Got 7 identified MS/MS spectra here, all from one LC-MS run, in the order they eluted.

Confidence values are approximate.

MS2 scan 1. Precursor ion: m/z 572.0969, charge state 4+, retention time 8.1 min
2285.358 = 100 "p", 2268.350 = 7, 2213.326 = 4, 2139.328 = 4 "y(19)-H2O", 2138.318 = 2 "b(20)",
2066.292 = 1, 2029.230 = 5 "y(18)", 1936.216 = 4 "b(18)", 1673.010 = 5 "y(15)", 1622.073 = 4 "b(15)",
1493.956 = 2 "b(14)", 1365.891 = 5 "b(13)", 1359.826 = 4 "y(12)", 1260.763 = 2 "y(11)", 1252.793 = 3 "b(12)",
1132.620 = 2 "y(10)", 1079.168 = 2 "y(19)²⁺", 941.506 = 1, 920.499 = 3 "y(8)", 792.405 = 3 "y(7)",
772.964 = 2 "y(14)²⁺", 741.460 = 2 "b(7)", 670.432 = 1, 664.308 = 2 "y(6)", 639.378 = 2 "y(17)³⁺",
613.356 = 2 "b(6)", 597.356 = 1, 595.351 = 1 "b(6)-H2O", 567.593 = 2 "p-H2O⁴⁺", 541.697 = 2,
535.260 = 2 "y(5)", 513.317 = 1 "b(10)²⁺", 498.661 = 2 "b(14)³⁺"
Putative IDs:
* AGKLKDKGKVKVIKKEGKTTE - 99%

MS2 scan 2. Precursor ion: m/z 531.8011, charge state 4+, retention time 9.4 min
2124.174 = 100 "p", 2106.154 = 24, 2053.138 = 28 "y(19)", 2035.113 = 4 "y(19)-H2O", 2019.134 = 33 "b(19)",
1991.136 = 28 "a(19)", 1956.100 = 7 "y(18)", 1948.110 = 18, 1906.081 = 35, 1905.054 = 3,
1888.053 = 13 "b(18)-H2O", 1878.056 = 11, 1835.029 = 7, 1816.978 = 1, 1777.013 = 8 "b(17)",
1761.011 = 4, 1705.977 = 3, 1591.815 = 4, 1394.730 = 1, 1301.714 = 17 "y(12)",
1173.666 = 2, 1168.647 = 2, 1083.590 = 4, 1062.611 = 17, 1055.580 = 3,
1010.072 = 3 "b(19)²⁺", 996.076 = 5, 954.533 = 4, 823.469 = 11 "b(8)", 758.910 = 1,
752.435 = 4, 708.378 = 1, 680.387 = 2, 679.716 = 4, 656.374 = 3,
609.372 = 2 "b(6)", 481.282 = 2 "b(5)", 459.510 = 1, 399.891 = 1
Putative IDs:
* APGRVKVDKGRAARGEKELS - 90%

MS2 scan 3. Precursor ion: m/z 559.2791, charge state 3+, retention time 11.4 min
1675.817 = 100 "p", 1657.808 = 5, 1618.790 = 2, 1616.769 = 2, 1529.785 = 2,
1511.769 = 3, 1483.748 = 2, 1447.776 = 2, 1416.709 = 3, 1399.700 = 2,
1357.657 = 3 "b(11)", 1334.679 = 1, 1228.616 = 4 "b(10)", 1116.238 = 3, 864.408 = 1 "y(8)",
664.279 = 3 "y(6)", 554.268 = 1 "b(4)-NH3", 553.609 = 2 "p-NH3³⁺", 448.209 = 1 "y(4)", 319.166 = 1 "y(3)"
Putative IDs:
* REREIQSITDESRG - 90%

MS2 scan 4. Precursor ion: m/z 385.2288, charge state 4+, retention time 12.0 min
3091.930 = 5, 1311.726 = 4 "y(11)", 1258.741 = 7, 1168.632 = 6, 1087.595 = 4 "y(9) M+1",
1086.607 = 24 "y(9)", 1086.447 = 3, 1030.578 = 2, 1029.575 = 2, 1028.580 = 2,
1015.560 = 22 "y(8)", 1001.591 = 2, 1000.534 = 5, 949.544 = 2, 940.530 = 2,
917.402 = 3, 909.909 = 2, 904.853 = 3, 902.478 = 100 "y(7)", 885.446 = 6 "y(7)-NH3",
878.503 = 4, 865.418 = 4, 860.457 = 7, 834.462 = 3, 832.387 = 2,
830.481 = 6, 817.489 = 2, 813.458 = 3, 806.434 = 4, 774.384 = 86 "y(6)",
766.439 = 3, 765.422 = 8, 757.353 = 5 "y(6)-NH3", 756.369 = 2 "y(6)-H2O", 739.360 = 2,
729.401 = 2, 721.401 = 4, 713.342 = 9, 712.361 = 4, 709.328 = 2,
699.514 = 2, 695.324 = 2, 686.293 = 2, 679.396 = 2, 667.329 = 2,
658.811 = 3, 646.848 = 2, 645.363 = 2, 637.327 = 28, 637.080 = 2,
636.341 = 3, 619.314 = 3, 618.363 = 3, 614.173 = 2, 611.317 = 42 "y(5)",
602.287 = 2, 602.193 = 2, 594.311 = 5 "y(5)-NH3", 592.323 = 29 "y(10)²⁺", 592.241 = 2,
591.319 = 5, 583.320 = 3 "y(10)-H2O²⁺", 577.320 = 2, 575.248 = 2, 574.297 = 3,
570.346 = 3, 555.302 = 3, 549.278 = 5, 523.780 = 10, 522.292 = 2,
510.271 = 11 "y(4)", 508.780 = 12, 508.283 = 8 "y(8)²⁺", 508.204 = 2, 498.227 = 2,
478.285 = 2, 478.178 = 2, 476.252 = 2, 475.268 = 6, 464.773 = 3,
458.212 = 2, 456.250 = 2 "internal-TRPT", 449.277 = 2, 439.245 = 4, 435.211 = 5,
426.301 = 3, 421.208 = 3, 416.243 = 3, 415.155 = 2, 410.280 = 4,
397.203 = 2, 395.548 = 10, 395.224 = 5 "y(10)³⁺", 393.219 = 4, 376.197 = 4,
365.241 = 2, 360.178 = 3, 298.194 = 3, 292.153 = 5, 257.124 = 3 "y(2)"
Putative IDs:
* ILKPAIKYTRPTH - 99%

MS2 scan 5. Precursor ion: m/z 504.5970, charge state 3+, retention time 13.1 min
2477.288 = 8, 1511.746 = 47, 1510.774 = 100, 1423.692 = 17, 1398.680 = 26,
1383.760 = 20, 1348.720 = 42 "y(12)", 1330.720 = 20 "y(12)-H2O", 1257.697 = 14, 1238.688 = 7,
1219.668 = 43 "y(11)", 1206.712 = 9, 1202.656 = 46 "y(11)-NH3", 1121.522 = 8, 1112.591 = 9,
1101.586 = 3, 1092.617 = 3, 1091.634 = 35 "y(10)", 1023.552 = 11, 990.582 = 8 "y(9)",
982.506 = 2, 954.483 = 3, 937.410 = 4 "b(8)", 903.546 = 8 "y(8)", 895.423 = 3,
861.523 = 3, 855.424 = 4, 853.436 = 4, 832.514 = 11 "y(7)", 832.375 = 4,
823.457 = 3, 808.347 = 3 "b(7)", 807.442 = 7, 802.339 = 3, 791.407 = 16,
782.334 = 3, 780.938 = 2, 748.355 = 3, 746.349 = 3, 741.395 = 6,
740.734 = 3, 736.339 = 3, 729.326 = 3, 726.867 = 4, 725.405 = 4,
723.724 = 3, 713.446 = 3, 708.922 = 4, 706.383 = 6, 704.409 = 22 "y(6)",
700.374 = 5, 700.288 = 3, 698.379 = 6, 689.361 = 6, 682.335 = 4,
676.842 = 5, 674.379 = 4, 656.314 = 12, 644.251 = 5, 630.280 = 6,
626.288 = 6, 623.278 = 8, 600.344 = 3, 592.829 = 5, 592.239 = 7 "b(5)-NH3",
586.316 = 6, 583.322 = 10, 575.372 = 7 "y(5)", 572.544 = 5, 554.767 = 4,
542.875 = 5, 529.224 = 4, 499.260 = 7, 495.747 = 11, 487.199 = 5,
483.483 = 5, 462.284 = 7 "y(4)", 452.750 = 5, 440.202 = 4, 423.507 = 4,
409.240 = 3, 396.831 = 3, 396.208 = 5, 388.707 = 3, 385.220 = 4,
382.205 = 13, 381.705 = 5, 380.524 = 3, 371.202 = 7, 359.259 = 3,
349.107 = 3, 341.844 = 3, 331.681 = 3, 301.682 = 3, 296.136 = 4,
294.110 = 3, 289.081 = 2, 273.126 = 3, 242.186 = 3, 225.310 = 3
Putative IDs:
* YEQTSAKELITTK - 99%

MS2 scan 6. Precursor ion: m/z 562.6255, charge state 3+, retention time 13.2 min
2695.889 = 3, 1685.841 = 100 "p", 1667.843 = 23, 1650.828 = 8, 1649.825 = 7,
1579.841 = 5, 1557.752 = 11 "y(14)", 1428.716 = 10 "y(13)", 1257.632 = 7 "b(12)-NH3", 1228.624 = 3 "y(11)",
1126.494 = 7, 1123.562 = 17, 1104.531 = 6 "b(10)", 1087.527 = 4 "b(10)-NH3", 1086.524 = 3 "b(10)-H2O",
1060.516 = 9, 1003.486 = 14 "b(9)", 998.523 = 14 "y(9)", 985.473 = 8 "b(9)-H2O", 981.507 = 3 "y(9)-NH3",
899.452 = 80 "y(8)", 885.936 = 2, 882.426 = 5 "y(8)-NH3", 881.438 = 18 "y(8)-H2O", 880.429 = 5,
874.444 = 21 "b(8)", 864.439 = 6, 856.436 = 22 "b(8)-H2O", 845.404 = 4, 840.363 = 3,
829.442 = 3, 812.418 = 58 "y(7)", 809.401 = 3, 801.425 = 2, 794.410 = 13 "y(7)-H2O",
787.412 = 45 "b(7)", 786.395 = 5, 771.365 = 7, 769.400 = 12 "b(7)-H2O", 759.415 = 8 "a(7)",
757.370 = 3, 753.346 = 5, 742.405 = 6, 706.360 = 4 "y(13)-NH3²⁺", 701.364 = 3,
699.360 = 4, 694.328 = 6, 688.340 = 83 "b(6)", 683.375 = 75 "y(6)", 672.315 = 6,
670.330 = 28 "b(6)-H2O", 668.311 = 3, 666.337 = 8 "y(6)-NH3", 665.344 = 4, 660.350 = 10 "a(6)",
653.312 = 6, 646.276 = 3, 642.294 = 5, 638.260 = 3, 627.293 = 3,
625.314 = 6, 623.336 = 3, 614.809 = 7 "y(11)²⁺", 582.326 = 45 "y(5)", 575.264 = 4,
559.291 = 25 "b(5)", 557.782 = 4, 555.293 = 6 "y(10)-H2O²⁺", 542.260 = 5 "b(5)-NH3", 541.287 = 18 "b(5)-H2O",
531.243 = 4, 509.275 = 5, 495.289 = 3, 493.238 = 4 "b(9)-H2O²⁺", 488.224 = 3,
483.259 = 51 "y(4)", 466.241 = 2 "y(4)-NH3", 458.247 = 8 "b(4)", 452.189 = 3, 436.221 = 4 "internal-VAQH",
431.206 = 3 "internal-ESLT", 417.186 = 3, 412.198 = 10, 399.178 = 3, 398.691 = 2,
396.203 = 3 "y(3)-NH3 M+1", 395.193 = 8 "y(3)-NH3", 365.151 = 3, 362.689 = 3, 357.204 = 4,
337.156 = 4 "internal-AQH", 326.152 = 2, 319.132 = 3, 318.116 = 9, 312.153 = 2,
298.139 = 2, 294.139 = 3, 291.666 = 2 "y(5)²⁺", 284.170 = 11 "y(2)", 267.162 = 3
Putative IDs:
* KESLTEVSETVAQHK - 99%

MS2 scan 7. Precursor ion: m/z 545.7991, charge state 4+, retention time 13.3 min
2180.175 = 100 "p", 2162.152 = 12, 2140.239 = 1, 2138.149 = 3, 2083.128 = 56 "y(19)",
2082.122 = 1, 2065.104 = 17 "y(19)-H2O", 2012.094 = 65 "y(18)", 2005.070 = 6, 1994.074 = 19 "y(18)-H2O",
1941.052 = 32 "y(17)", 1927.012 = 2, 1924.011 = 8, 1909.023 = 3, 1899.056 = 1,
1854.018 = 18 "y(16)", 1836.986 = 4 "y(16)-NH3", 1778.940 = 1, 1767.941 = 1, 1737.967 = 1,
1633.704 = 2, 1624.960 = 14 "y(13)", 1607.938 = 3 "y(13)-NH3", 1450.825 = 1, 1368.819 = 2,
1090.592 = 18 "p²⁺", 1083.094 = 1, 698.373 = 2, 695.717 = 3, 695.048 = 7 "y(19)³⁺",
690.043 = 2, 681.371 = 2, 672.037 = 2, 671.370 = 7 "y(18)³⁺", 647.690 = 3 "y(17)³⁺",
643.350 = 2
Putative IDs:
* PAASGGDKEAVARRLLRQER - 90%

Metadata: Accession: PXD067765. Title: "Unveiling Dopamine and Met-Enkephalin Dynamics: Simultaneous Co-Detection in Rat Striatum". Taxon: Rattus norvegicus. Fast-scan cyclic voltammetry at carbon microelectrodes was used to co-detect dopamine and met-enkephalin release in rat striatal slices under electrical stimulation of varying parameters. Peptides released from slices were captured on C18 microbeads and analysed by mass spectrometry to validate the enkephalin signals. Conditions of this sample: material: striatal slice releasate; extract: C18 microbead capture. Note that the peptides were measured with no protease digestion. The mass spectrometer was timsTOF Pro 2.